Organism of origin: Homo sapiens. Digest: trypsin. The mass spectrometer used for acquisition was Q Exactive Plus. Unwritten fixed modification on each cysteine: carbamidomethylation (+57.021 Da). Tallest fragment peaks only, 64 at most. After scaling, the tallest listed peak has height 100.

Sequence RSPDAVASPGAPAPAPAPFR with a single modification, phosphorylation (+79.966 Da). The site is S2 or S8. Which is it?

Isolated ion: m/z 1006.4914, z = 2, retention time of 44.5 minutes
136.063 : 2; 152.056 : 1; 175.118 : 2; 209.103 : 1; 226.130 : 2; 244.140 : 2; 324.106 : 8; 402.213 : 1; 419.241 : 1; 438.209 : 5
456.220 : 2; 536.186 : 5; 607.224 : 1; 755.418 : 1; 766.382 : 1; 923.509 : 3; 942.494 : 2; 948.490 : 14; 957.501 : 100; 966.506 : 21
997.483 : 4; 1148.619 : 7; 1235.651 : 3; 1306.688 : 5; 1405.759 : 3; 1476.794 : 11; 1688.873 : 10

Ion(s) b_2 at 324.106, y_16 at 1476.794 and y_18 at 1688.873: match for S2, no match for S8. The modification resides on S2; written in full, RS[Phospho]PDAVASPGAPAPAPAPFR.

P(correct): 0.99
Assigned peaks: 175.118 [y_1]; 419.241 [y_3]; 755.418 [y_7]; 923.509 [y_9]; 1148.619 [y_12]; 1235.651 [y_13]; 1306.688 [y_14]; 1405.759 [y_15]; 1476.794 [y_16]; 1688.873 [y_18]; 324.106 [b_2]; 536.186 [b_4]; 607.224 [b_5]; 402.213 [y_3-NH3]; 226.130 [b_2-H3PO4]; 438.209 [b_4-H3PO4]; 766.382 [b_8-H3PO4]; 957.501 [precursor-H3PO4^2]; 997.483 [precursor-H2O^2]